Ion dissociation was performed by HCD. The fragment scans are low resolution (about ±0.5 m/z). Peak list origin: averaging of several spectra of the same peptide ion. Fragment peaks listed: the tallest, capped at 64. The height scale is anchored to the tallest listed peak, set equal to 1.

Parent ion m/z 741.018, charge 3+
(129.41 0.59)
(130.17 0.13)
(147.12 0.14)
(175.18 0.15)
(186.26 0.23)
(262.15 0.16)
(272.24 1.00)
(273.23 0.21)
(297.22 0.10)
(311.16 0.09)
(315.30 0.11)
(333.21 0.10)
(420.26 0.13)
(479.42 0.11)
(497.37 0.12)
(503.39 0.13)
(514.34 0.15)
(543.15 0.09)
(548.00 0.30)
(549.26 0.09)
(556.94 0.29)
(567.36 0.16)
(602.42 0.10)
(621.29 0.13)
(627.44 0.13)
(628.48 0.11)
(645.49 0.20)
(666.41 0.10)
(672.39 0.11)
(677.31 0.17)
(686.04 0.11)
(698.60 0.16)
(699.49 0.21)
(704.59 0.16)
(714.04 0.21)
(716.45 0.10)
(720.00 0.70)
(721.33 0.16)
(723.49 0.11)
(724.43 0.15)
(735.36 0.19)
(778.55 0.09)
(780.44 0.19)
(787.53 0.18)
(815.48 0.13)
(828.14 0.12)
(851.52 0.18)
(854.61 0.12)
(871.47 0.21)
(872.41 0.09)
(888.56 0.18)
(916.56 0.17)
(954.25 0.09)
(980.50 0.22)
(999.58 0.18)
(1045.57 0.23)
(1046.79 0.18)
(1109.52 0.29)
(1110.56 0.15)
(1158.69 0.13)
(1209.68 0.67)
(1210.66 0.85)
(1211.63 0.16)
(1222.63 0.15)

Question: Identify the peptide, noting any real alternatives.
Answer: {"KGEAQGGADGKLEEANVM(ox)SADK": "firm"}

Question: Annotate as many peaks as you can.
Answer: 147.12 is y1, 186.26 is b2, 262.15 is y2, 297.22 is b3-H2O, 333.21 is y3, 420.26 is y4, 514.34 is b5, 548.00 is b12-H2O++, 556.94 is b12++, 567.36 is y5, 621.29 is b13++, 666.41 is y6, 686.04 is b14++, 699.49 is b8, 704.59 is y13++, 721.33 is b15++, 735.36 is p-H2O+++, 778.55 is b16++, 780.44 is y7, 828.14 is b17++, 851.52 is y8, 854.61 is y17++, 871.47 is b10, 872.41 is b10 isotope, 954.25 is y19++, 980.50 is y9, 999.58 is b11, 1109.52 is y10, 1110.56 is y10 isotope, 1222.63 is y11

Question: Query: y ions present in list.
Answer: y1, y2, y3, y4, y5, y6, y7, y8, y9, y10, y11, y13, y17 and y19.